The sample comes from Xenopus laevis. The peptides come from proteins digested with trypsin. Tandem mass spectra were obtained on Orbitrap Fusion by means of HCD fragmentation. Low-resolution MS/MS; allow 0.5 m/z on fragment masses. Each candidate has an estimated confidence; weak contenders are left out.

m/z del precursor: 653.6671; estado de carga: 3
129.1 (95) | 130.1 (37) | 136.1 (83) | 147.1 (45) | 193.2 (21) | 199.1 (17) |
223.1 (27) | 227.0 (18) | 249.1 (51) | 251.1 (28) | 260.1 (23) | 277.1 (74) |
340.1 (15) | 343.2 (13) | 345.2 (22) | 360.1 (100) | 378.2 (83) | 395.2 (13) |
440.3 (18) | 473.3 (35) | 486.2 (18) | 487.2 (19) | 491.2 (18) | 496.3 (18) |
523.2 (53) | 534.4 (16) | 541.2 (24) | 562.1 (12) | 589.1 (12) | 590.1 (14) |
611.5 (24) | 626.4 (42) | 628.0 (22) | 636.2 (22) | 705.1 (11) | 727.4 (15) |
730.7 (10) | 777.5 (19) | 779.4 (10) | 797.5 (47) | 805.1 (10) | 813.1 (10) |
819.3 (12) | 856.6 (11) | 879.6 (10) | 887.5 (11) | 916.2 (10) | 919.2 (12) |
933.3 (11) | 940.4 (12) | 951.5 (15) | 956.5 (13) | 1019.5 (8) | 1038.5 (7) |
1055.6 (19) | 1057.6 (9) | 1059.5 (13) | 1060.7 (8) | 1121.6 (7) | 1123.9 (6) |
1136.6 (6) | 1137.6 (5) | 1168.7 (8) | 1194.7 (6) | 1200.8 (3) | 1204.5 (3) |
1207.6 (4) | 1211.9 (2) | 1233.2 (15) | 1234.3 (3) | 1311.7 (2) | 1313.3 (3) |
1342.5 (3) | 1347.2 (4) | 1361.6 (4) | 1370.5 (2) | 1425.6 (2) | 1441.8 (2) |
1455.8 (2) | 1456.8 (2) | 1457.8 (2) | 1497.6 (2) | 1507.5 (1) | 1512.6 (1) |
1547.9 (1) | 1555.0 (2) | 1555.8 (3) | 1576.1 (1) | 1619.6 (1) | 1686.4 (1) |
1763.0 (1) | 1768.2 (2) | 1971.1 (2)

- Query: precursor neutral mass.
  1957.979 Da; that is (m/z − 1.00728) times 3.

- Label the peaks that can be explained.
  147.1,y_1
260.1,y_2
486.2,y_4
727.4,y_6
856.6,y_7
1019.5,y_8
395.2,y_9 3+
1311.7,y_10
1425.6,y_11
887.5,y_14 2+
916.2,y_15 2+
534.4,b_5
940.4,b_8
129.1,y_1-H2O
1342.5,b_11-H2O
1455.8,b_12-H2O
1204.5,a_10
136.1,imm(Y)
1456.8,b_12-H2O M+1

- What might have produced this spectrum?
    KGYNANEYYEKLPELK | 99%

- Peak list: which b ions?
  b5 and b8.

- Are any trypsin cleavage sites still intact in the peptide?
  Yes; the enzyme missed 2, after K1 and K11.

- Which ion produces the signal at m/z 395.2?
  mz=395.2; ion=y_9 3+; description=the last 9 residues (YYEKLPELK), charge 3+